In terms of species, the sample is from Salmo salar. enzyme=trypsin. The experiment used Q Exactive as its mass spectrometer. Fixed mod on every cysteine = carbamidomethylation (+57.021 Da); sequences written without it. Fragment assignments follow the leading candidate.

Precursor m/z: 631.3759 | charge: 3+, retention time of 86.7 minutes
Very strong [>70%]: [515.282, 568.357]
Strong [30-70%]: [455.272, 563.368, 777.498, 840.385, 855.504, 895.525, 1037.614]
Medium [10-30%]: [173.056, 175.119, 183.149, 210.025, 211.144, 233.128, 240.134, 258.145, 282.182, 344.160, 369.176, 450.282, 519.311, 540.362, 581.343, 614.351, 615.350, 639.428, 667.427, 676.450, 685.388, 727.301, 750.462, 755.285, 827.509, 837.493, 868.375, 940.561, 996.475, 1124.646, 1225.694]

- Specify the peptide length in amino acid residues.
  The peptide is 16 residues long.

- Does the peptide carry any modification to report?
  The answer is no.

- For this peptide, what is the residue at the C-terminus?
  Arginine, symbol R.

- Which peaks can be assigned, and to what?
  m/z 175.119: y1
m/z 450.282: y3
m/z 455.272: b4
m/z 519.311: y8 2+
m/z 540.362: a5
m/z 563.368: y4
m/z 568.357: b5
m/z 639.428: a6
m/z 667.427: b6
m/z 676.450: y5
m/z 750.462: b7-H2O
m/z 777.498: y6
m/z 827.509: a8
m/z 837.493: b8-H2O
m/z 855.504: b8
m/z 940.561: y7
m/z 1037.614: y8
m/z 1124.646: y9
m/z 1225.694: y10

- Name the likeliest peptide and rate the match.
  RGIQIVTSPYTILFKR (0.99)

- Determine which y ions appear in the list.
  y1, y3, y4, y5, y6, y7, y8, y9 and y10.

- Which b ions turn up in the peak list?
  b4, b5, b6 and b8.

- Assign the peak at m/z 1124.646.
  The annotation at m/z 1124.646 is y9, which stands for the last 9 residues (SPYTILFKR), charge 1+.

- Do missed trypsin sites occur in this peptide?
  2 in total, after R1 and K15.